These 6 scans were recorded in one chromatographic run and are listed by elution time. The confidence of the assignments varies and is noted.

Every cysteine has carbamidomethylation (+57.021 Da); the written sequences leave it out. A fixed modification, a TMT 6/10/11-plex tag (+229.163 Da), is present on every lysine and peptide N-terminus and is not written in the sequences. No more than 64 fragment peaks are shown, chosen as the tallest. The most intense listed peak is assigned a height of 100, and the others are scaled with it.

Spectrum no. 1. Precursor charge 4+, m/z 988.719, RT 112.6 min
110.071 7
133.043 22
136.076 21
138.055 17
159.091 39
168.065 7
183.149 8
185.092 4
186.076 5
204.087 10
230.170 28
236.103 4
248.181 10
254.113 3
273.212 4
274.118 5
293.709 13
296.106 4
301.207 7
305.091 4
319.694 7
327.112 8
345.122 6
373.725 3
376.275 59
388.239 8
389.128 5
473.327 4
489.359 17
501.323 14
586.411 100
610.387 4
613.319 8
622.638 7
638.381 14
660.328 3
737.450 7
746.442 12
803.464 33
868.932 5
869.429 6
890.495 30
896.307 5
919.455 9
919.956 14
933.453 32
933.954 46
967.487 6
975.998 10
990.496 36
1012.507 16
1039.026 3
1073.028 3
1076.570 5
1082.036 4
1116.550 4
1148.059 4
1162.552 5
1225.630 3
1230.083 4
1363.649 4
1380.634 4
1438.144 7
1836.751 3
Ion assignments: y(1) 376.275; y(2) 489.359; y(3) 586.411; y(3)++ 293.709; y(4) 746.442; y(4)++ 373.725; y(5) 803.464; y(6) 890.495; y(7) 1076.570; y(10) 1363.649; b(1) 301.207; b(2) 388.239; b(3) 501.323; b(4) 638.381; b(4)++ 319.694; b(5) 737.450; b(7) 1012.507; b(9) 1225.630; b(9)++ 613.319; b(14)++ 868.932; b(15)++ 933.453; b(15)+++ 622.638; b(16)+++ 660.328; b(18)++ 1082.036; b(18)-H2O++ 1073.028; a(1) 273.212; a(3) 473.327; a(4) 610.387; internal PS 185.092; internal WS 274.118; internal SGC 305.091; internal PSC-H2O 327.112; internal PSC 345.122; internal TGDD 389.128; Imm-H 110.071; Imm-C(cam) 133.043; Imm-Y 136.076; Imm-W 159.091; intact tag 230.170; b(14)++ iso1 869.429; b(15)++ iso1 933.954
Candidate: ASLHVCDGRPPTSEELPSCYTGDDWSGCPLK selected as M+2
Conf.: 0.99
Elemental formula: C163[13C]8H263N43[15N]2O56S3
Explained intensity: 78%
Source protein: Heparan-sulfate 6-O-sulfotransferase 2 (Hs6st2, Q80UW0)
Protein positions: 346-376
Stretches of unproven order: C6-D7, G8-R9, P10-E14, P17-S18, C19-T21, G22-D24

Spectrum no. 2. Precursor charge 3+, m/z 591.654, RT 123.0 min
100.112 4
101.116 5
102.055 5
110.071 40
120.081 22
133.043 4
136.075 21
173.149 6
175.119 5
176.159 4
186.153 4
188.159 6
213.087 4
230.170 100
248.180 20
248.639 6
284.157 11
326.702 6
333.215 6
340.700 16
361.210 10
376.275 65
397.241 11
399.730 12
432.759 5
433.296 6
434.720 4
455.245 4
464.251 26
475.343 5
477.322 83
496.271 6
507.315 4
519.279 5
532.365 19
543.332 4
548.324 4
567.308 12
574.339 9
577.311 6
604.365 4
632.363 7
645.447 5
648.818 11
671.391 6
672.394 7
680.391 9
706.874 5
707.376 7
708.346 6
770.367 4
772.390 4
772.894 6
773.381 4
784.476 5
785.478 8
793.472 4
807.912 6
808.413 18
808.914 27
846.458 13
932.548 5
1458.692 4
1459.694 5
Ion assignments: y(1) 376.275; y(2) 477.322; y(5)++ 399.730; y(6)++ 464.251; y(11)++ 706.874; b(1) 361.210; b(3) 519.279; b(4) 632.363; b(6) 846.458; y(6)-H2O++ 455.245; a(1) 333.215; a(4) 604.365; Imm-E 102.055; intact tag 230.170; y(11)++ iso1 707.376
Candidate: MTGLVDEAIDTK with a sodium ion in place of a proton (+21.982 Da); the site is not settled
Conf.: 0.90
Source protein: Vinculin (Vcl, Q64727)
Protein positions: 709-720

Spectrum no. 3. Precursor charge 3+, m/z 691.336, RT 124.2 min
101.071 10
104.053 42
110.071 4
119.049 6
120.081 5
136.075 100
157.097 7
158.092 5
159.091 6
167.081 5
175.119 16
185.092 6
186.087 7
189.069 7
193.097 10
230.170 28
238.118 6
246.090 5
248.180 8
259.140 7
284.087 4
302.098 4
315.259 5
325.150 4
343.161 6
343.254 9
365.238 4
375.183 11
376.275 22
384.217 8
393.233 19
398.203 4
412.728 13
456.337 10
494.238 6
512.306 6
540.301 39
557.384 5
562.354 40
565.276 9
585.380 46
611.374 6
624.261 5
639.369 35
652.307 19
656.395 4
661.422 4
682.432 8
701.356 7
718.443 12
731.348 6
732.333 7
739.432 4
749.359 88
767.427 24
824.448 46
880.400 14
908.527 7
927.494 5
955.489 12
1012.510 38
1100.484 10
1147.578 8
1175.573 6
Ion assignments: y(1) 175.119; b(1) 393.233; y(1)-NH3 158.092; y(2)-NH3 259.140; a(1) 365.238; Imm-Q 101.071; Imm-M 104.053; Imm-Y 136.075; intact tag 230.170
Candidate: YQDEADQNALRMMTR selected as M+1
Conf.: 0.35

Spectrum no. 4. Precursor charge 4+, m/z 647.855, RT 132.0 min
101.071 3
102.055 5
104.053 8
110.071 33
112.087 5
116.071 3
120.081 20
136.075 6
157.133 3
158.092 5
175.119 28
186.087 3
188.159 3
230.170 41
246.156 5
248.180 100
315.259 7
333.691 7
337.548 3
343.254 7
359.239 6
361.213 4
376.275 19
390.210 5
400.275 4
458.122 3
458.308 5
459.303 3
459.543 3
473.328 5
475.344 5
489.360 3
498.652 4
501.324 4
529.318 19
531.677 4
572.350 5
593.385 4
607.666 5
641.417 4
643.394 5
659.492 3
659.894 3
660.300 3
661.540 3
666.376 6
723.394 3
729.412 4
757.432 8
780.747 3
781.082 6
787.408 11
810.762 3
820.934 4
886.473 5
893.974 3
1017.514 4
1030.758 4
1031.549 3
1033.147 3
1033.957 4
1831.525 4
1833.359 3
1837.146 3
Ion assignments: no ion series assigned
Candidate: unassigned

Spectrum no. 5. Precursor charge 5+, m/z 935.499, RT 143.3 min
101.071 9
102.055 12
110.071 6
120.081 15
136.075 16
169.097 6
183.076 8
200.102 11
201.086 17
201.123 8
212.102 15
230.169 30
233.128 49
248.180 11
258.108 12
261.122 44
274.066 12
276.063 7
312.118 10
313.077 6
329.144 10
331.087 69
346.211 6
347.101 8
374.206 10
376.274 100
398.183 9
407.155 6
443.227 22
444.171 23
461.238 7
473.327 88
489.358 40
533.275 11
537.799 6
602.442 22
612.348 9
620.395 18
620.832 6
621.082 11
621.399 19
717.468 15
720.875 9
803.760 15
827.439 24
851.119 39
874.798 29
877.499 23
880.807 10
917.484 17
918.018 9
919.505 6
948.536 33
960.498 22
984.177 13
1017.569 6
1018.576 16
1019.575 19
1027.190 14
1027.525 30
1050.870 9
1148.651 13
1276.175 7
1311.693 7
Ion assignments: y(1) 376.274; y(2) 489.358; y(3) 602.442; y(4) 717.468; y(5) 877.499; y(6) 948.536; y(8) 1148.651; b(3) 533.275; b(10)++ 918.018; b(10)+++ 612.348; b(15)+++ 803.760; b(16)+++ 827.439; b(17)++ 1276.175; b(17)+++ 851.119; b(18)++ 1311.693; b(18)+++ 874.798; b(19)+++ 917.484; b(20)+++ 960.498; b(21)+++ 984.177; b(22)+++ 1027.190; b(23)+++ 1050.870; internal AP 169.097; internal EA-H2O 183.076; internal AQ 200.102; internal EA 201.086; internal IS 201.123; internal PY-CO 233.128; internal QE 258.108; internal PY 261.122; internal CD 276.063; internal AQE 329.144; internal ACD 347.101; internal PYI 374.206; internal PYIS 461.238; Imm-Q 101.071; Imm-E 102.055; Imm-F 120.081; Imm-Y 136.075; intact tag 230.169; b(22)+++ iso1 1027.525
Candidate: TSDSKEEIKEPESFNAAAQEAEAPYISIACDLIK selected as M+2
Conf.: 0.98
Elemental formula: C194[13C]16H336N44[15N]4O68S
Explained intensity: 66%
Source protein: Reticulon-4 (Rtn4, Q99P72)
Protein positions: 648-681
Stretches of unproven order: T1-D3, S4-E10, P11-N15, P24-I26, S27-I28

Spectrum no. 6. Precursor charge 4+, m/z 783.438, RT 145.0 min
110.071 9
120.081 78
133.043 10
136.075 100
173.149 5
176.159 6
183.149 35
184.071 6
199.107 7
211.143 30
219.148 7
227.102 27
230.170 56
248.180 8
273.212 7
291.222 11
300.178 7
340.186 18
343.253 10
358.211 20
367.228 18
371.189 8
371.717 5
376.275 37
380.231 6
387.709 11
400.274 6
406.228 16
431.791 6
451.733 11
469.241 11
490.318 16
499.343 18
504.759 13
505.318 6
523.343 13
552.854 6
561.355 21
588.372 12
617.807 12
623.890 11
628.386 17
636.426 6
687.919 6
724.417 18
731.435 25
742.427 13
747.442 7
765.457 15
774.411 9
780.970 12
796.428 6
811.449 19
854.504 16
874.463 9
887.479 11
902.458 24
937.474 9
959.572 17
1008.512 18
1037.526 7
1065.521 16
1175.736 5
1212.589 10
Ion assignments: y(1) 376.275; y(2) 505.318; y(3)++ 431.791; y(5)++ 552.854; y(6) 1175.736; y(6)++ 588.372; y(7)++ 623.890; y(8)++ 687.919; y(9)++ 731.435; y(10)++ 780.970; y(11)++ 854.504; y(13)++ 959.572; b(1) 343.253; b(2) 400.274; b(3) 499.343; b(4) 628.386; b(5) 742.427; b(6) 902.458; b(7) 1065.521; b(8) 1212.589; b(5)-H2O 724.417; a(6) 874.463; a(7) 1037.526; internal PI-CO 183.149; internal PI 211.143; internal FPI 358.211; Imm-F 120.081; Imm-C(cam) 133.043; Imm-Y 136.075; intact tag 230.170
Candidate: LGVENCYFPIFVSQAALEKEK selected as M+1
Conf.: 0.99
Elemental formula: C136[13C]12H232N29[15N]3O39S
Explained intensity: 63%
Source protein: Bifunctional glutamate/proline--tRNA ligase (Eprs1, Q8CGC7)
Protein positions: 1071-1091
Stretches of unproven order: P9-I10, L17-E18

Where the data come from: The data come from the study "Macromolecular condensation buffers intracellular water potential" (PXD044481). The analysed material came from Mus musculus. Primary mouse lung fibroblasts were adapted for two weeks to different temperatures and medium osmolarities to study proteome and phosphoproteome adaptation to changes in water potential. Ten samples (five conditions in duplicate) were TMT-labelled, pooled and fractionated. Conditions of this sample: material: primary lung fibroblasts; tmt channels: control, hypoosmotic, hyperosmotic, low temperature, high temperature (duplicates) mixed in one run. The protein sample was treated with trypsin for digestion. MS instrument: Q Exactive | fragmentation: HCD.